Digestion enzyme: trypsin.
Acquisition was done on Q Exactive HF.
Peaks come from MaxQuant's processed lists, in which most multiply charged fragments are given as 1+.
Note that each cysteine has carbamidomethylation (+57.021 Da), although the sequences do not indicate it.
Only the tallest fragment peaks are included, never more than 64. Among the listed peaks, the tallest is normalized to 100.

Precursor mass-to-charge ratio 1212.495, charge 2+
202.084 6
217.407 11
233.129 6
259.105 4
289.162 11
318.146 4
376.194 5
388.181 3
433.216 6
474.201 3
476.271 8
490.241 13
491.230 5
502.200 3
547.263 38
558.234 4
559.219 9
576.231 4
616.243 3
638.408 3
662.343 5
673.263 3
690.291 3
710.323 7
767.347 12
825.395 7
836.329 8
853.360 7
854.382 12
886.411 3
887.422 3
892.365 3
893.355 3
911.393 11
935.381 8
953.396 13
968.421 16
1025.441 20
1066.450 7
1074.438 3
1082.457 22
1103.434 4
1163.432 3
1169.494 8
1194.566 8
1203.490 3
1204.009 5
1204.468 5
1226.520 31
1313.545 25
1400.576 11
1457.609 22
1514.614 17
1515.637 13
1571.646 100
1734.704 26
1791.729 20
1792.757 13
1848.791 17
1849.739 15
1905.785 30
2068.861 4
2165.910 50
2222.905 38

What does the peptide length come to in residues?
30 amino acid residues.

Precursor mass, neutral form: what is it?
Evaluating 2 × (m/z − 1.00728) gives 2422.975 Da.

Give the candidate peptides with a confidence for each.
* NSGPYGGGYGGGSSGSGGGGSGYGGGSGGR (prob. 0.99)

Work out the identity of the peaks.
[(289.162, "y3"), (376.194, "y4"), (433.216, "y5"), (490.241, "y6"), (547.263, "y7"), (710.323, "y8"), (767.347, "y9"), (854.382, "y10"), (911.393, "y11"), (968.421, "y12"), (1025.441, "y13"), (1082.457, "y14"), (1169.494, "y15"), (1226.520, "y16"), (1313.545, "y17"), (1400.576, "y18"), (1457.609, "y19"), (1514.614, "y20"), (1571.646, "y21"), (1734.704, "y22"), (1791.729, "y23"), (1905.785, "y25"), (953.396, "y25 2+"), (2068.861, "y26"), (2165.910, "y27"), (2222.905, "y28"), (202.084, "b2"), (259.105, "b3"), (576.231, "b6"), (690.291, "b8"), (853.360, "b9"), (1074.438, "y27-H2O 2+"), (1103.434, "y28-NH3 2+"), (502.200, "b5-NH3"), (558.234, "b6-H2O"), (559.219, "b6-NH3"), (616.243, "b7-NH3"), (673.263, "b8-NH3"), (836.329, "b9-NH3"), (892.365, "b10-H2O"), (893.355, "b10-NH3"), (1203.490, "parent-H2O 2+"), (318.146, "int(GPY)")]

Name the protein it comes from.
Heterogeneous nuclear ribonucleoprotein A1 (hnrnpa1b, Q803K3), residues 391 to 420.

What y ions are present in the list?
y3, y4, y5, y6, y7, y8, y9, y10, y11, y12, y13, y14, y15, y16, y17, y18, y19, y20, y21, y22, y23, y25, y26, y27 and y28.

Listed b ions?
b2, b3, b6, b8 and b9.